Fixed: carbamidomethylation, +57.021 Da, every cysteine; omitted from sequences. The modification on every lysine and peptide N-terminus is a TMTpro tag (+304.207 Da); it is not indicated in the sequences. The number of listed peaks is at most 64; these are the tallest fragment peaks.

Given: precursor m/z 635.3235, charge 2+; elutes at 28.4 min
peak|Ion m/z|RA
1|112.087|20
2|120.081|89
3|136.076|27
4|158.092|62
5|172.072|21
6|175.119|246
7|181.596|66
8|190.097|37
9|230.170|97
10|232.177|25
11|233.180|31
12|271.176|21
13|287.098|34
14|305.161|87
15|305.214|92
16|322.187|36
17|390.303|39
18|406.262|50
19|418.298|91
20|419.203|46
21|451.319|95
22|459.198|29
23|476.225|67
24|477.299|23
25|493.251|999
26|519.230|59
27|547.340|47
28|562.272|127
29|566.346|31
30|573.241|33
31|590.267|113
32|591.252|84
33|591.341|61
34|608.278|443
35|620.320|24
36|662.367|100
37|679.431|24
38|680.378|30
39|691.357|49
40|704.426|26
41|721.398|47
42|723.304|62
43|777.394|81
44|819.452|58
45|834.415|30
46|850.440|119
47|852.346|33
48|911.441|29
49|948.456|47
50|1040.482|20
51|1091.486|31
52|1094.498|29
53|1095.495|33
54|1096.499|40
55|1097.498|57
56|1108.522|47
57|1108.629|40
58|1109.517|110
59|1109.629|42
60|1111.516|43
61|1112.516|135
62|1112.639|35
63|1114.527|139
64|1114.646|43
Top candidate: IEDN(deam)GNFR (confidence 99%)
Mods: deamidation on N4
Error: +0.2 ppm
Share of listed intensity explained: 57%
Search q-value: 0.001
Neutral mass: 1268.632 Da
Order taken from the database: none
Annotation: imm R-NH3 at 112.087, imm F at 120.081, y1-NH3 at 158.092, internal GN at 172.072, y1 at 175.119, internal N(deam)GN at 287.098, y2-NH3 at 305.161, intact tag at 305.214, y2 at 322.187, a1 at 390.303, b1 at 418.298, y3-NH3 at 419.203, y4-NH3 at 476.225, y4 at 493.251, b2 at 547.340, y5-NH3 at 591.252, y5 at 608.278, b3 at 662.367, y6 at 723.304, b4 at 777.394, b5 at 834.415, y7 at 852.346, b6 at 948.456

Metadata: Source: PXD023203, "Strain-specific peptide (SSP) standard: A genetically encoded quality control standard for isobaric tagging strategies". The sample was obtained from Mus musculus. The sample: material: liver; mixed channels: liver from 8 mouse strains (129S1/SvImJ, A/J, C57BL/6J, CAST/EiJ, NOD/ShiLtJ, NZO/HlLtJ, PWK/PhJ, WSB/EiJ). The protein sample was treated with trypsin for digestion. Setup: Orbitrap Eclipse, HCD.